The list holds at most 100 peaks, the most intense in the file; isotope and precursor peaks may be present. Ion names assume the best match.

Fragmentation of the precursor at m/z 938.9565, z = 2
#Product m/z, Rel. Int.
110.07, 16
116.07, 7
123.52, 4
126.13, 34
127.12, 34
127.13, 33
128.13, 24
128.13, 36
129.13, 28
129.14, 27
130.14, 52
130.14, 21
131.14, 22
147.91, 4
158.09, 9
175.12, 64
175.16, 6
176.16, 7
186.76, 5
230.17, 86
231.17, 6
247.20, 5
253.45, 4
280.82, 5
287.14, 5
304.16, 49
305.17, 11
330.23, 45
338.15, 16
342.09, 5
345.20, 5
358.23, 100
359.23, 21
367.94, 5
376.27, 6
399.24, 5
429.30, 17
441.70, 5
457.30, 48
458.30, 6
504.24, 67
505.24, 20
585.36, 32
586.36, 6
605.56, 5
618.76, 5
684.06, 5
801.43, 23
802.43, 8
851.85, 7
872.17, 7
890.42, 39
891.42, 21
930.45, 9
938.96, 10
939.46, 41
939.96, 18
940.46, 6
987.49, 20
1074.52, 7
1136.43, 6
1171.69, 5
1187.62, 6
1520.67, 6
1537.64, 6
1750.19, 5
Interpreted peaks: 126.13 [reporter ion], 127.12 [reporter ion], 127.13 [reporter ion], 128.13 [reporter ion], 128.13 [reporter ion], 129.13 [reporter ion], 129.14 [reporter ion], 130.14 [reporter ion], 130.14 [reporter ion], 131.14 [reporter ion], 158.09 [y1-NH3+], 175.12 [y1+], 230.17 [tag ion], 231.17 [tag ion isotope], 287.14 [y2-NH3+], 304.16 [y2+], 305.17 [y2+ isotope], 330.23 [a1+], 358.23 [b1+], 359.23 [b1+ isotope], 429.30 [a2+], 457.30 [b2+], 458.30 [b2+ isotope], 504.24 [y4+], 505.24 [y4+ isotope], 585.36 [b3+], 586.36 [b3+ isotope], 801.43 [b5+], 802.43 [b5+ isotope], 890.42 [y8+], 891.42 [y8+ isotope], 938.96 [precursor++], 987.49 [b7+], 1074.52 [b8+], 1187.62 [b9+]
ID: (tmt)-QVQSEADSLADAEER (99%)
Modified residues: a TMT 6/10/11-plex tag on the N-terminus
Formula: C73[13C]4H126N21[15N]O32
Explained intensity: 81%
Bond coverage: 10 of 14
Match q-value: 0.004
Neutral mass: 1875.898 Da

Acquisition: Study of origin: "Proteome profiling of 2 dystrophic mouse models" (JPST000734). In terms of species, the sample is from Mus musculus. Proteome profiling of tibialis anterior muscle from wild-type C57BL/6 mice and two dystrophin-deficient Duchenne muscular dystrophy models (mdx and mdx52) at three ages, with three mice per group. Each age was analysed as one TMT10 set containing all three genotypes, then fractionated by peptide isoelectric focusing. The sample: strain: C57BL/6 background; material: tibialis anterior muscle; health: mixed: healthy and Duchenne muscular dystrophy models; time: 80 weeks of age; multiplexed genotypes: wild type, mdx, mdx52 (3 mice each); fraction: IEF fraction 07. Proteolytic enzyme: trypsin. Acquisition: HCD on Q Exactive.